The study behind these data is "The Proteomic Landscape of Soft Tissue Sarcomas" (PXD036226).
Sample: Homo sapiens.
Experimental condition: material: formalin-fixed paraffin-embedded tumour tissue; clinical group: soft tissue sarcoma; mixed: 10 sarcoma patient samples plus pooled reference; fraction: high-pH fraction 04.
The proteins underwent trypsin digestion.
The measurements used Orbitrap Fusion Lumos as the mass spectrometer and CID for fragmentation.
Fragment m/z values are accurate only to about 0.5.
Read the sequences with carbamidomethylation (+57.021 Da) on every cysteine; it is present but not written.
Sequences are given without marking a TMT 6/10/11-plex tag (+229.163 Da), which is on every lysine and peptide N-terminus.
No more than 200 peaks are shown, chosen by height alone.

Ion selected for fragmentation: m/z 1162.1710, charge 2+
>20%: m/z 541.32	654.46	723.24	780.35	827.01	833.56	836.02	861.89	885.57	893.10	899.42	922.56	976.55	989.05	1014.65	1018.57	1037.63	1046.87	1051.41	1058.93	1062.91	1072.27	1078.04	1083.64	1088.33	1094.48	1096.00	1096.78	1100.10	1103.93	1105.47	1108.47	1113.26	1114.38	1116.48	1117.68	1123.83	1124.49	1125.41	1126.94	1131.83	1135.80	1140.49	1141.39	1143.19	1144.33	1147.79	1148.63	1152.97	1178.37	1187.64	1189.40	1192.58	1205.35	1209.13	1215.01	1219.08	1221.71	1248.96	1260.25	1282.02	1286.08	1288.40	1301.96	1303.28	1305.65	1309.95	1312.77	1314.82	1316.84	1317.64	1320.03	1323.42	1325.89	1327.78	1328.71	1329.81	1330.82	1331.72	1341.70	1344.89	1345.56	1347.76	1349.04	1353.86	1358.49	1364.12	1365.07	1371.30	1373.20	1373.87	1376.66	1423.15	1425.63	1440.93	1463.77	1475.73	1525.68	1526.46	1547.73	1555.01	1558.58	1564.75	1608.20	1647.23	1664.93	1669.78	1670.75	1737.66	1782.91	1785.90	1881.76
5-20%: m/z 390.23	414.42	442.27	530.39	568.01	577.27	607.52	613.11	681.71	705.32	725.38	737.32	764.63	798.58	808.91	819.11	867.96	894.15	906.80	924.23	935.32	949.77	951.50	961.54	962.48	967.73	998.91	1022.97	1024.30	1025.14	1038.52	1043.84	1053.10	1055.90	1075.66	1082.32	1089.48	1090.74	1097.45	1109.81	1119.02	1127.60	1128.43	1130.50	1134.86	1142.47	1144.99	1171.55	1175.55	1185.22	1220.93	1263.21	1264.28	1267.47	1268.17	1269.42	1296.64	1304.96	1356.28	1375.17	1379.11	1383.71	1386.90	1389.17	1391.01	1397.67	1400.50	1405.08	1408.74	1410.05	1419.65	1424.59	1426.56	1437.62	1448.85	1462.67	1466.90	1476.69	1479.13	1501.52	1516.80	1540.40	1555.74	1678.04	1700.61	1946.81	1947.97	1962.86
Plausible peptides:
#1 VLVLGSGYISEPVLEYLSR, 0.99
Calculated mass: 2322.3038 Da | Intensity explained: 13% | Bond coverage: 10 of 18 | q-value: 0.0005 | Protein match: Alpha-aminoadipic semialdehyde synthase, mitochondrial (AASS, Q9UDR5) | Position in protein: 483-501 | Species: Homo sapiens | Observed mass: 2322.327 Da | Order not fixed by the main ion series: V1-L2, G5-S6, G7-Y8, P12-V13, L14-E15, Y16-R19
Assigned peaks: [(1669.78, "y15"), (1192.58, "y10"), (654.46, "b4"), (1152.97, "prec-H2O++"), (541.32, "b3"), (1782.91, "y16"), (1105.47, "y9"), (1305.65, "y11"), (1018.57, "b8"), (780.35, "y6"), (1525.68, "y13"), (976.55, "y8"), (1347.76, "b11"), (1670.75, "y15 iso1"), (1785.90, "b15"), (442.27, "b2"), (1175.55, "y10-NH3"), (798.58, "b6")]